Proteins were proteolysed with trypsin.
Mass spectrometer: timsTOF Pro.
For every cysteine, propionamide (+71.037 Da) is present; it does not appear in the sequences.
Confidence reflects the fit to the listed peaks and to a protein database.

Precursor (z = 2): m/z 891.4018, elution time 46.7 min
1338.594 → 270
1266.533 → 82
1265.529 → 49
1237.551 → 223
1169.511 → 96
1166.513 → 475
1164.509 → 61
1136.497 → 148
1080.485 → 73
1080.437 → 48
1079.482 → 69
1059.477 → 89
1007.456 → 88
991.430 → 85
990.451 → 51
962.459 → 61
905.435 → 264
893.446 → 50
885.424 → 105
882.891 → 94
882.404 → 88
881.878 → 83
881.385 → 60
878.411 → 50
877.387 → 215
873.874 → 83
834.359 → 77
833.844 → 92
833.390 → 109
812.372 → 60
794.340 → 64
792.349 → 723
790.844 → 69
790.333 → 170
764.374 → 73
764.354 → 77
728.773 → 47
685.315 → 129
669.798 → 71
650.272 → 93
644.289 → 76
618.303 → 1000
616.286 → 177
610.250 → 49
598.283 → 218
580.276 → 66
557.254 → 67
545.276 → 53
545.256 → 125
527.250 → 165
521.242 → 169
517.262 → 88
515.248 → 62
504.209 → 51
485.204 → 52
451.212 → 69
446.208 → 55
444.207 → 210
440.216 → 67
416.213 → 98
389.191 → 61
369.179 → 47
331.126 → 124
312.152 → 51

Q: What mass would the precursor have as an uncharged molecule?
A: Neutral mass: 1780.789 Da; formula: (m/z − 1.00728) × 2.

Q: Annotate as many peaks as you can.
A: 331.126 [b4], 416.213 [a5], 444.207 [b5], 446.208 [internal ASCL], 517.262 [a6], 521.242 [y4], 527.250 [b6-H2O], 545.256 [b6], 598.283 [b7-H2O], 616.286 [b7], 618.303 [y5], 669.798 [y11++], 685.315 [b8-H2O], 792.349 [y6], 812.372 [y14++], 877.387 [b9], 882.404 [precursor-H2O++], 882.891 [precursor-NH3++], 905.435 [y7], 962.459 [a10], 990.451 [b10], 1079.482 [y8], 1080.485 [y8 iso1], 1164.509 [b11], 1166.513 [y9], 1237.551 [y10], 1338.594 [y11]

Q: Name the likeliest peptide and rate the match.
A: SADGLTASCLCPATCR
ID confidence: 0.99

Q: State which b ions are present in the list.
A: b4, b5, b6, b7, b9, b10 and b11.

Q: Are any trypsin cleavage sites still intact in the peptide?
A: No site was missed.

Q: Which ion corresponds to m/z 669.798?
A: The signal at m/z 669.798 is annotated y11++: the last 11 residues (TASCLCPATCR), charge 2+.

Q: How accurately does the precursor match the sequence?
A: m/z (calc) = 891.4026; error = -0.9 ppm.